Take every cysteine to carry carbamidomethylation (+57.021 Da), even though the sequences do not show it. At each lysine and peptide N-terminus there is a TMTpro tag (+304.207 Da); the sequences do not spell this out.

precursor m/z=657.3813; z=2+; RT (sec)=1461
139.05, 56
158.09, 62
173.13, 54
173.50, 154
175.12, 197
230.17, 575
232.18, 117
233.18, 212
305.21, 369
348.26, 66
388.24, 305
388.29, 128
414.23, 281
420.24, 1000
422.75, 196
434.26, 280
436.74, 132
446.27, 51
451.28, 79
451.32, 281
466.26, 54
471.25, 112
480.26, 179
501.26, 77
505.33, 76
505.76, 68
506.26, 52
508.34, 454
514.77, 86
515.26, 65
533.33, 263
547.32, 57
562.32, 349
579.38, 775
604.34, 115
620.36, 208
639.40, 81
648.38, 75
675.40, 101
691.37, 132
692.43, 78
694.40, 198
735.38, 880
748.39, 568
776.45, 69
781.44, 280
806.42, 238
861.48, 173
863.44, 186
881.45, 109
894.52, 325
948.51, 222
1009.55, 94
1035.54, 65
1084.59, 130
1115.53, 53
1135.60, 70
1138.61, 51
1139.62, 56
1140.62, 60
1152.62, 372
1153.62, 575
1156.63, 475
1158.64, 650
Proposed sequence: DLSDAGK, probability 99%
PTMs: only the fixed ones
Formula: C44[13C]14H98N10[15N]4O19
Bond coverage: 6 of 6
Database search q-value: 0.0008
Protein match: IQ motif and Sec7 domain ArfGEF 2 (Iqsec2, A0A8I6GKX8)
Explained peaks:
  420.24 b1
  735.38 b4
  579.38 y3
  508.34 y2
  305.21 intact tag
  894.52 y6
  451.32 y1
  781.44 y5
  533.33 b2
  806.42 b5
  620.36 b3
  694.40 y4
  863.44 b6
  505.33 a2
  648.38 precursor-H2O 2+

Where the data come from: Sample species: Rattus norvegicus. The sample: material: whole brain. Proteins were digested with trypsin. MS2 spectra: HCD, acquired on Orbitrap Fusion.